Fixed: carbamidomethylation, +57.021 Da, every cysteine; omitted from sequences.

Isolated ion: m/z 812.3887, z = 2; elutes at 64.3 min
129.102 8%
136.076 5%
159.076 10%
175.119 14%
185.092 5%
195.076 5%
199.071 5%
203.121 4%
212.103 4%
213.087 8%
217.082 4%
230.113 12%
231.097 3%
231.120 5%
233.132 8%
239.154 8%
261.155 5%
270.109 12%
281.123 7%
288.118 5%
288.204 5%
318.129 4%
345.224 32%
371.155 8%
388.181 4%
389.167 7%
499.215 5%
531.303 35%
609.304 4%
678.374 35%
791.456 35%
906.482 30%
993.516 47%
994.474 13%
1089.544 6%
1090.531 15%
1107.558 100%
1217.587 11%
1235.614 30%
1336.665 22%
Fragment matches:
- 159.076: b2
- 175.119: y1
- 199.071: int SE-H2O
- 212.103: int TQ-H2O
- 213.087: int ET-H2O
- 217.082: int SE
- 230.113: int TQ
- 231.097: int ET
- 270.109: b3-H2O
- 288.118: b3
- 288.204: y2
- 318.129: int SET
- 345.224: y3
- 371.155: b4-H2O
- 389.167: b4
- 499.215: b5-H2O
- 531.303: y4
- 609.304: y10-H2O++
- 678.374: y5
- 791.456: y6
- 906.482: y7
- 993.516: y8
- 1089.544: y9-H2O
- 1090.531: y9-NH3
- 1107.558: y9
- 1235.614: y10
- 1336.665: y11
Assignment: ASETQNSDLFWGLR
Conf.: 99%
Calculated mass: 1622.7689 Da
Precursor error: -3.7 ppm
Bonds covered: 12 of 13
From protein: FAD-binding PCMH-type domain-containing protein (SMACR_08015, A0A8S8ZRF8)
Position in protein: 123-136
Protein's organism: Sordaria macrospora

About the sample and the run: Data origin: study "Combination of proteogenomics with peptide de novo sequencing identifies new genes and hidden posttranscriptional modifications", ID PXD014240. The sample is from Sordaria macrospora. Conditions of this sample: strain: R19027 (wild type); genotype: wild type; genome: PRJNA391581; material: mycelium; time: 7 days; medium: BMM liquid medium; method: trypsin digestion, pH 8. Protein digestion was performed with trypsin.